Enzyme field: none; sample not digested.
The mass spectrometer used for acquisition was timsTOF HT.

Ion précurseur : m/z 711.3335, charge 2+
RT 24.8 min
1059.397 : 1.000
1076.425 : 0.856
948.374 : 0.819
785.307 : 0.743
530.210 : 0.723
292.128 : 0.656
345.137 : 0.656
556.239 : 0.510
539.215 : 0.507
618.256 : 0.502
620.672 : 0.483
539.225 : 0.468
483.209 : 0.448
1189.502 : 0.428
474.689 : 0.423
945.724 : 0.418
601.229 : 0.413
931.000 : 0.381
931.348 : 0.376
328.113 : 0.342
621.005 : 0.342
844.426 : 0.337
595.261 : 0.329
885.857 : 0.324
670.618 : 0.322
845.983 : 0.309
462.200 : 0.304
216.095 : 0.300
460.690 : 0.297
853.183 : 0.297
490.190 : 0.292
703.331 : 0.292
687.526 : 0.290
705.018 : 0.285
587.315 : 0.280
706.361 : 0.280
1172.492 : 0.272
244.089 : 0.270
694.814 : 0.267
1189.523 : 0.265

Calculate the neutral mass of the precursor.
That works out to 1420.652 Da: (m/z − 1.00728) × 2.

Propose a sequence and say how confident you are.
TNENPDNYQLIT
P(correct): 0.99

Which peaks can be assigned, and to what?
b2	216.095
internal-YQ	292.128
b3-NH3	328.113
b3	345.137
internal-PDNY	490.190
b5-NH3	539.215
b5	556.239
b7	785.307
b8-NH3	931.348
b8	948.374
b9-NH3	1059.397
b9	1076.425
b10-NH3	1172.492
b10	1189.502
y10-NH3	1189.523

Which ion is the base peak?
The peak at m/z 1059.397 belongs to b9-NH3, i.e. the first 9 residues (TNENPDNYQ), charge 1+ after loss of ammonia.

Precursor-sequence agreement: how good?
The calculated m/z is 711.3308, so the error is +3.8 ppm.

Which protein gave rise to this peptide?
Pancreatic triacylglycerol lipase (Pnlip, Q6P8U6), residues 59 to 70 (other genes whose proteins hold it: 1).